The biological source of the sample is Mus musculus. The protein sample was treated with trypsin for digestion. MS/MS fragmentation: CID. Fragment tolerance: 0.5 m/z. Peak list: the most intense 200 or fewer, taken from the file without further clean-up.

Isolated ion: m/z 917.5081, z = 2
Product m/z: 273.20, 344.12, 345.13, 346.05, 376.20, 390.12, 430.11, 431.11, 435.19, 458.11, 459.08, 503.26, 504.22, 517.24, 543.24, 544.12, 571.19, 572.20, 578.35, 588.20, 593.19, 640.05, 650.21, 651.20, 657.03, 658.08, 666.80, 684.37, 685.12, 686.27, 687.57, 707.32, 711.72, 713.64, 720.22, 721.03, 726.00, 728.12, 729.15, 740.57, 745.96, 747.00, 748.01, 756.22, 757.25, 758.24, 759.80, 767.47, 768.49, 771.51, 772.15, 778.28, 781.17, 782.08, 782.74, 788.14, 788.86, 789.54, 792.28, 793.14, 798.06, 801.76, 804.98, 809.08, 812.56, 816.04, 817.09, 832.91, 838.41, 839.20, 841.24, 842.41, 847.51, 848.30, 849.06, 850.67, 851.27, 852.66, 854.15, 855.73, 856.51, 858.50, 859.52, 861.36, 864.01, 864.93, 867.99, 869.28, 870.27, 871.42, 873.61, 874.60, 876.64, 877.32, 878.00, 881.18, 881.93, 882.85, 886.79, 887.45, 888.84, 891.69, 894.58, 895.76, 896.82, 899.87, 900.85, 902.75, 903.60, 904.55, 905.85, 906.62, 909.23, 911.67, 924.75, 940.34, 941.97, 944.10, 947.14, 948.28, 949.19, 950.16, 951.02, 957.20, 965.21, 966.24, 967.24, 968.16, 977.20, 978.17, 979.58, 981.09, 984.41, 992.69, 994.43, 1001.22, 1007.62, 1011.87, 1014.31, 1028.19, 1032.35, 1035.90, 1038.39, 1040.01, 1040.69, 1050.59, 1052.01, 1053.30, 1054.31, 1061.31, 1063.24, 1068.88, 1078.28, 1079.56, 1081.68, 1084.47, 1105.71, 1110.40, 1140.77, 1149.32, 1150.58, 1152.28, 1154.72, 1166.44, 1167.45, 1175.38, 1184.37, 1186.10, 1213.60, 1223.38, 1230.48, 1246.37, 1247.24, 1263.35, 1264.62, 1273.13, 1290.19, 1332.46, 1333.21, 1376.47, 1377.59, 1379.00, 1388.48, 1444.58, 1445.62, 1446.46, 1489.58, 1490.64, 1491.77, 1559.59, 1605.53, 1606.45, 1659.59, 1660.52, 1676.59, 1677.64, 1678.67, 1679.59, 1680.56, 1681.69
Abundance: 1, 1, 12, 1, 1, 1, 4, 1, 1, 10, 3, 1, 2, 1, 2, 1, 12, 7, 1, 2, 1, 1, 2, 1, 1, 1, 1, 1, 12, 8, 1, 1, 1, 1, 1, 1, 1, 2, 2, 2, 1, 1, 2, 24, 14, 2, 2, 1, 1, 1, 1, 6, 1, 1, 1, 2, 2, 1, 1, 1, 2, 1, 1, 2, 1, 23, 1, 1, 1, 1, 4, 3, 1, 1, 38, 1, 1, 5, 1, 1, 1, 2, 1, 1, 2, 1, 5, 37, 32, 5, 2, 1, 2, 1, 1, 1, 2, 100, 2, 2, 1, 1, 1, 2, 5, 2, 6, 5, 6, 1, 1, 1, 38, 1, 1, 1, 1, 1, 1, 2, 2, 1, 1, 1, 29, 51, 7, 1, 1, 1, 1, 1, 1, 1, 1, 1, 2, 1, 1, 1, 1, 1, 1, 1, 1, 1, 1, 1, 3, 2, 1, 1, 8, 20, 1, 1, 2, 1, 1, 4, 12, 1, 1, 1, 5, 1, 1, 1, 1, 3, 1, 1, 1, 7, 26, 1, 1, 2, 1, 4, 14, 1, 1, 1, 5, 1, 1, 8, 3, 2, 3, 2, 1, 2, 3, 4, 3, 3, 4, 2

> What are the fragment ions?
y8 (965.21), y9 +L (1078.28), y10 +A (1149.32), y11 +N (1263.35), y12 +L (1376.47), b1 +(+229.16)-D (345.13), b2 +L (458.11), b3 +L (571.19), b4 +N (685.12), b5 +A (756.22), b6 +L (869.28), b7 +P (966.24), b9-NH3 (1167.45), a2 (430.11), a5 (728.12), a6 (841.24), prec-NH3++ (909.23), b2 isotope (459.08), b5 isotope (757.25), b7 isotope (967.24)

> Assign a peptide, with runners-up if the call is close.
(+229.16)-DLLNALPSMFINTR (secure)

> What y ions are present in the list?
y8, y9, y10, y11 and y12.

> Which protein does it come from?
SEC24 homolog B, COPII coat complex component (Sec24b, Q80ZX0), residues 754 to 767.